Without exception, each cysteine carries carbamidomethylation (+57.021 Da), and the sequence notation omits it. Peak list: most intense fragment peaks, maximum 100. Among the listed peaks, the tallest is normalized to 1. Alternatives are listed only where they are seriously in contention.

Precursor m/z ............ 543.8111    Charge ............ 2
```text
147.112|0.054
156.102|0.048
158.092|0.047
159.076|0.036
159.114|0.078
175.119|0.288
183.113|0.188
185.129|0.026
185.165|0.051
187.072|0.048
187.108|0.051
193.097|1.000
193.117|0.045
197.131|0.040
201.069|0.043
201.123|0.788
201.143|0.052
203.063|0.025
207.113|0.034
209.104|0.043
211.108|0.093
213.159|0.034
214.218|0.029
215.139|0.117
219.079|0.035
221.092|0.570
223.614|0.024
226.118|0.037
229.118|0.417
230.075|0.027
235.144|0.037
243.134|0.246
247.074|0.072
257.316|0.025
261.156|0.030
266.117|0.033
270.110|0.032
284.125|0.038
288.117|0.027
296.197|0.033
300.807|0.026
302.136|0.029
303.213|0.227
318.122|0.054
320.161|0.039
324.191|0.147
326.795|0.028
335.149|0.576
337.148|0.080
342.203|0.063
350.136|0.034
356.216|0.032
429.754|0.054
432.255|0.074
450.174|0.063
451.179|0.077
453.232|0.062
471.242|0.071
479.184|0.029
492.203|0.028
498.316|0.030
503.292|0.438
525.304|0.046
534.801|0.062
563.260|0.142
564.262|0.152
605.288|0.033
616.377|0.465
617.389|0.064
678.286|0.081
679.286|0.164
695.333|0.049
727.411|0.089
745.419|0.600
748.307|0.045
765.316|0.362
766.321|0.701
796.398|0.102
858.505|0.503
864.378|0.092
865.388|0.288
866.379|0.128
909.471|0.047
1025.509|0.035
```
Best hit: EVIEIAEKR
ID confidence: high, 99%
Modified residues: none
Elemental formula: C47H83N13O16
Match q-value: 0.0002
Protein match: Phytanoyl-CoA dioxygenase, peroxisomal (Phyh, P57093)
Protein positions: 303-311
Measured neutral mass: 1085.608 Da
Assigned peaks: 201.123 = a2, 745.419 = y6, 858.505 = y7, 616.377 = y5, 503.292 = y4, 229.118 = b2, 175.119 = y1, 303.213 = y2, 324.191 = b3-H2O, 211.108 = b2-H2O, 727.411 = y6-H2O, 432.255 = y3, 471.242 = b4, 342.203 = b3, 453.232 = b4-H2O, 534.801 = precursor-H2O^2, 429.754 = y7^2, 158.092 = y1-NH3, 356.216 = internal IEI
Likely co-fragmented peptide: GYVSDIDCR [z=2] - 221.092 = b2, 320.161 = b3, 335.149 = y2, 450.174 = y3, 563.260 = y4, 678.286 = y5, 765.316 = y6

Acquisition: The sample was prepared from Rattus norvegicus. The sample: strain: Sprague-Dawley; material: liver; treatment: none (standard diet alone); dose: 0 mg/kg body weight; medium: standard diet; time: 12 weeks. Digestion was done with trypsin. For these measurements the instrument was Q Exactive and fragmentation was done by HCD.